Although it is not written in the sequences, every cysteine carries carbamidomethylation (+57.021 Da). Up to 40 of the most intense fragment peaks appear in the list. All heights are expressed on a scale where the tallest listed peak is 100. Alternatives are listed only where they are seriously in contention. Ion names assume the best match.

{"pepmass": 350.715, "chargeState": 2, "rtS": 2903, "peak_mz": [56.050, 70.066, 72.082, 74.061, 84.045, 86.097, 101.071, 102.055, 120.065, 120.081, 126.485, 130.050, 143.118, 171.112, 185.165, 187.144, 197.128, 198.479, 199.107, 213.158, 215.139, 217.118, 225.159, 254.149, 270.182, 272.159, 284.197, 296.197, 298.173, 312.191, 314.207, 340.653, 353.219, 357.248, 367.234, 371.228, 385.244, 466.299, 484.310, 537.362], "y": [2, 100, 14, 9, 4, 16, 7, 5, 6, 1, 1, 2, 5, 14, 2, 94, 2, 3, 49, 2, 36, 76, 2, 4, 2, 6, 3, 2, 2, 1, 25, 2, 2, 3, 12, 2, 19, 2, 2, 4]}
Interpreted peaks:
  120.065 y1 +T
  217.118 y2 +P
  215.139 b2 +TL
  314.207 b3 +V
  385.244 b4 +A
  484.310 b5 +V
  102.055 y1-H2O
  199.107 y2-H2O
  298.173 y3-H2O
  197.128 b2-H2O
  296.197 b3-H2O
  367.234 b4-H2O
  466.299 b5-H2O
  74.061 a1
  187.144 a2
  357.248 a4
  143.118 int(VA-CO)
  171.112 int(VA)
  185.165 int(LV-CO)
  213.158 int(LV)
  270.182 int(VAV)
  284.197 int(LVA)
  70.066 imm P
  72.082 imm V
  86.097 imm L/I
Match: TLVAVPT 98%
Modified residues: none | Chemical formula: C32H57N7O10 | Monoisotopic mass: 699.4167 Da | Matched intensity: 92% | From protein: DUF7909 domain-containing protein (SMACR_04685, A0A8S8ZVD0) | Position in protein: 180-186 | Neutral mass: 699.415 Da | Residues whose order the peaks leave open: T1-L2

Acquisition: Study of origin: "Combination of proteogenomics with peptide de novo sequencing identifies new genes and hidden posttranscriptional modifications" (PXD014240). Sample from Sordaria macrospora. Recorded for this sample: strain: R19027 (wild type); genotype: wild type; genome: PRJNA391581; material: mycelium; time: 7 days; medium: BMM liquid medium; method: trypsin digestion, pH 8. Protease: trypsin.